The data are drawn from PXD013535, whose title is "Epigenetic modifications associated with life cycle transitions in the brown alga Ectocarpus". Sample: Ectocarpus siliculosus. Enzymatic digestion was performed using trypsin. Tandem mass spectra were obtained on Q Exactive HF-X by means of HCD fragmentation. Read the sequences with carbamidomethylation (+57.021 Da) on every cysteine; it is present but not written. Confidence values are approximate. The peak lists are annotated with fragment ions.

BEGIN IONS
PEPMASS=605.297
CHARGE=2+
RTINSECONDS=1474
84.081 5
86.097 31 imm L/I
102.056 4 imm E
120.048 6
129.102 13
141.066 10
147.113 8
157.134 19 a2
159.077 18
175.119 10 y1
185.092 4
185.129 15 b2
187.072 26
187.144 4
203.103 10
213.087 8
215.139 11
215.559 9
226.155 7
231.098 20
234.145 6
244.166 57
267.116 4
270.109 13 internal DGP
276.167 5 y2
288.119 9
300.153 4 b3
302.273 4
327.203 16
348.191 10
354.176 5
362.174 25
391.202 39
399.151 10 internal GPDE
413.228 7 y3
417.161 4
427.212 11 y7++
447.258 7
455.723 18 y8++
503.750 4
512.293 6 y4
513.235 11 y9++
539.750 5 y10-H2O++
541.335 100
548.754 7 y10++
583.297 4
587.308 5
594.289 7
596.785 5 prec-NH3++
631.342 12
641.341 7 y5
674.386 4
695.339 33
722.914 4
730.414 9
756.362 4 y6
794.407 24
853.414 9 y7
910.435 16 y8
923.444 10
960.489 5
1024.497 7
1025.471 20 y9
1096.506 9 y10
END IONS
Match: IADGPDEVHTR, probability 99%
Mods: none; Formula: C50H80N16O19; Calculated monoisotopic mass: 1208.5786 Da; Bond coverage: 10 of 10; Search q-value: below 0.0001; Organism: Ectocarpus siliculosus; Measured neutral mass: 1208.579 Da; Order not shown by the fragments: none
Further peaks fit a co-eluting peptide: GETEVTM(+15.99)VNSK (2+), giving y1 147.113, b2 187.072, y2 234.145, b3 288.119, y3 348.191, b4 417.161, y4 447.258, y5 594.289, y6 695.339, y7 794.407, y8 923.444, y9 1024.497